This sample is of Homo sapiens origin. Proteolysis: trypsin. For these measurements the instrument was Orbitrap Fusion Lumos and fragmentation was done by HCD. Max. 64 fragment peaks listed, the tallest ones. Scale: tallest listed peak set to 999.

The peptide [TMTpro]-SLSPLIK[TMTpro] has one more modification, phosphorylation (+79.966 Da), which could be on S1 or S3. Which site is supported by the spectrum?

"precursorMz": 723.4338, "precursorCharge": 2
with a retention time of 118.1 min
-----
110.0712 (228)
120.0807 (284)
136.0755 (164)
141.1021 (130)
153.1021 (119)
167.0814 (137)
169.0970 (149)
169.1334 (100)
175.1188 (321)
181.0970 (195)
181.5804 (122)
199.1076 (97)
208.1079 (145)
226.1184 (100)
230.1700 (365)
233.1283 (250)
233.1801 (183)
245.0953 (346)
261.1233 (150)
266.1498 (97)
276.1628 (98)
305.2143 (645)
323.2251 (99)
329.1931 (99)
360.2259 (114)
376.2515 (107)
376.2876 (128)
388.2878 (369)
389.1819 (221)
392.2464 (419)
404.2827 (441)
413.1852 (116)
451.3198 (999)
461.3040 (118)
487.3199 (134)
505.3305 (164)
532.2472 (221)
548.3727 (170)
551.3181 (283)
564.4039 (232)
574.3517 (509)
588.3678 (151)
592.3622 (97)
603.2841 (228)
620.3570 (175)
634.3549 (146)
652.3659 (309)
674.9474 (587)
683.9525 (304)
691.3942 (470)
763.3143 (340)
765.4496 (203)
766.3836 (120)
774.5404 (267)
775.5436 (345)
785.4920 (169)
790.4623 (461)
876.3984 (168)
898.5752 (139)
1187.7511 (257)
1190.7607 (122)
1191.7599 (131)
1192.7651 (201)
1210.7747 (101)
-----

The site is S3, and the peptide is written [TMTpro]-SLS[Phospho]PLIK[TMTpro]. S3, not S1, is consistent with b1 at 392.2464 and b2 at 505.3305.

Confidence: 0.99
Fragment assignments: 305.2143 -> tag ion; 392.2464 -> b1; 451.3198 -> y1; 487.3199 -> b2-H2O; 505.3305 -> b2; 564.4039 -> y2; 574.3517 -> b3-H3PO4; 774.5404 -> y4